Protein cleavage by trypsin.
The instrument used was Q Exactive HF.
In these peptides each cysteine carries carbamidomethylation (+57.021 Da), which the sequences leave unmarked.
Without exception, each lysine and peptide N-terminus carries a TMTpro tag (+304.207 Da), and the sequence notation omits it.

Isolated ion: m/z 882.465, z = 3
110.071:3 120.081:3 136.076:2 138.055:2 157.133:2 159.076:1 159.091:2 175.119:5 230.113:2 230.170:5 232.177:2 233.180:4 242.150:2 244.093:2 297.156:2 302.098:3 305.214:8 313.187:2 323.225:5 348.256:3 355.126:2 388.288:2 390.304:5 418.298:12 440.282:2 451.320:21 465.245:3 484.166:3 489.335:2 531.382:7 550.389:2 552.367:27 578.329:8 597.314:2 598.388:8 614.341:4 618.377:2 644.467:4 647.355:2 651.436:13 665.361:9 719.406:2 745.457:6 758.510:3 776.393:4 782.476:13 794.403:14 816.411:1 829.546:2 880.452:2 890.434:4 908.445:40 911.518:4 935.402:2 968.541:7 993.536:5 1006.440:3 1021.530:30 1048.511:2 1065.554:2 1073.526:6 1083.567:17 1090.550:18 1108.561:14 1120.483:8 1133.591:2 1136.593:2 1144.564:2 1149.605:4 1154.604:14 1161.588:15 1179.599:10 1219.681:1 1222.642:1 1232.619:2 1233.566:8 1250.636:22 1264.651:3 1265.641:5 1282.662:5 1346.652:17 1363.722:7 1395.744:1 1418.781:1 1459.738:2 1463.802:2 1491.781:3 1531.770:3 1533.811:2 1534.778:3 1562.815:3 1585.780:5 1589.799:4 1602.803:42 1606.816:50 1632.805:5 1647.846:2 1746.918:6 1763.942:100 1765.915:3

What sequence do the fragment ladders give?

A neutral mass of 2644.373 Da follows from the precursor at m/z 882.465 with charge 3+.

y ladder (C-terminus first), start = water + proton (19.018):
y1 451.320: +432.302 = K(+304.21)
y2 552.367: +101.047 = T
y3 651.436: +99.069 = V
y4 782.476: +131.040 = M
y5 911.518: +129.042 = E
y6 968.541: +57.023 = G
y7 1083.567: +115.026 = possibly D
y8 1154.604: +71.037 = A
y9 1282.662: +128.058 = Q
y10 1395.744: +113.082 = L/I
Gap between the last y ion and the whole peptide (MH+): 1249.64 = an open gap

b ladder as read from the N-terminus, with a proton (1.007) as the base:
b1 465.245: +464.238 = C(+57.02) with the terminal +304.21
b2 578.329: +113.084 = L/I
b3 665.361: +87.032 = S
b4 794.403: +129.042 = E
b5 908.445: +114.042 = N
b6 1021.530: +113.085 = L/I
b7 1108.561: +87.031 = S
b8 1179.599: +71.038 = A
b9 1250.636: +71.037 = A
b10 1363.722: +113.086 = L/I
b11 1491.781: +128.059 = Q
b12 1562.815: +71.034 = A

That gives CLSENLSAALQA{115.026}GEMVTK; these steps do not settle the rest. Each L may be isoleucine.

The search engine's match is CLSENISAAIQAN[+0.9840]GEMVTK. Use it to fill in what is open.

115.026 Da is N[+0.9840], whose residues add up to 115.027.
Whole peptide: calculated 2644.370 Da, measured 2644.373.

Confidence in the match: near certain
Fragment ions:
y1 451.32
y2 552.37
y3 651.44
y4 782.48
y5 911.52
y6 968.54
y7 1083.57
y8 1154.60
y9 1282.66
y10 1395.74
b1 465.25
b2 578.33
b3 665.36
b4 794.40
b5 908.45
b6 1021.53
b7 1108.56
b8 1179.60
b9 1250.64
b10 1363.72
b11 1491.78
b12 1562.82
y7-H2O 1065.55
y8-H2O 1136.59
y9-H2O 1264.65
y9-NH3 1265.64
b3-H2O 647.36
b4-H2O 776.39
b5-H2O 890.43
b7-H2O 1090.55
b8-H2O 1161.59
b9-H2O 1232.62
a5 880.45
a6 993.54
a9 1222.64
internal SA 159.08
internal SAA 230.11
internal IQ 242.15
internal EN 244.09
internal N[+0.9840]GE 302.10
internal AIQ 313.19
tag ion 305.21